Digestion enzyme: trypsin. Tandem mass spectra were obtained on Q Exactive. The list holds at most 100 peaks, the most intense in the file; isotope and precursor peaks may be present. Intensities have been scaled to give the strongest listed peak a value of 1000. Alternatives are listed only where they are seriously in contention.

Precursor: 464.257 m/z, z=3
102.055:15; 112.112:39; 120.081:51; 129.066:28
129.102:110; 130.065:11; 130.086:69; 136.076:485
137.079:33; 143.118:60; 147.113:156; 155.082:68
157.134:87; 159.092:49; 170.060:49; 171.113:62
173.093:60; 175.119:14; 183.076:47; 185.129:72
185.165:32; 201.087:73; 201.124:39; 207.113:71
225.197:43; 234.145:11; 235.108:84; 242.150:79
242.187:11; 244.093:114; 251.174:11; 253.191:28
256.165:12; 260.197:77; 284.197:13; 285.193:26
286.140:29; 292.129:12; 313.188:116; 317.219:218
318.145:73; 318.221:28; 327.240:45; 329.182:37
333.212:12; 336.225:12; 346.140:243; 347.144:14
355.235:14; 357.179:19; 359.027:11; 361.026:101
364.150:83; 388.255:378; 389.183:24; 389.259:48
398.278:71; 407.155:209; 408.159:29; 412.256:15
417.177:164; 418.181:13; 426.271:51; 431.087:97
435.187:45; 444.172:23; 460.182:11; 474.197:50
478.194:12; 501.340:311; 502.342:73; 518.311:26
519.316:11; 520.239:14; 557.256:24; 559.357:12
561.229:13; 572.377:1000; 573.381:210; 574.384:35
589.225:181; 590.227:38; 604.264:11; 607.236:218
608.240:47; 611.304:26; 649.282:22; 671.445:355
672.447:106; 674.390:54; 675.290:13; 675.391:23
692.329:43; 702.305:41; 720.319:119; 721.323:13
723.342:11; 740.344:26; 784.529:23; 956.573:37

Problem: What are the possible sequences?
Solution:
  EAYAGDIVALAGLK, 99%

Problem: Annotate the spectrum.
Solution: a1 (102.055); AG internal (129.066); y1-H2O (129.102); y1-NH3 (130.086); immonium Y (136.076); immonium Y 13C (137.079); VA-CO internal (143.118); y1 (147.113); AL-CO internal (157.134); VA internal (171.113); a2 (173.093); b2-H2O (183.076); AL internal (185.129); b2 (201.087); AY-CO internal (207.113); AY internal (235.108); LAG internal (242.150); y2-H2O (242.187); AGD internal (244.093); y5(2+) (251.174); ALA internal (256.165); y2 (260.197); IVA internal (284.197); GDI internal (286.140); YAG internal (292.129); ALAG internal (313.188); y3 (317.219); y3 13C (318.221); y7(2+) (336.225); b3-H2O (346.140); b3-H2O 13C (347.144); VALA internal (355.235); AGDI internal (357.179); b3 (364.150); y4 (388.255); y4 13C (389.259); YAGD internal (407.155); YAGD internal 13C (408.159); b4-H2O (417.177); b4-H2O 13C (418.181); b4 (435.187); b5-H2O (474.197); y5 (501.340); y5 13C (502.342); y6 (572.377); y6 13C (573.381); y6 13C2 (574.384); b6-H2O (589.225); b6-H2O 13C (590.227); b6 (607.236); b6 13C (608.240); y7 (671.445); y7 13C (672.447); a7 (692.329); b7-H2O (702.305); b7 (720.319); b7 13C (721.323); y8 (784.529); y10 (956.573)

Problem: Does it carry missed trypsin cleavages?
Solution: No missed cleavages.

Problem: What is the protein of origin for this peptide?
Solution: Elongation factor G (fusA, A0A9W6GXB9, Methylocystis echinoides), residues 368 to 381.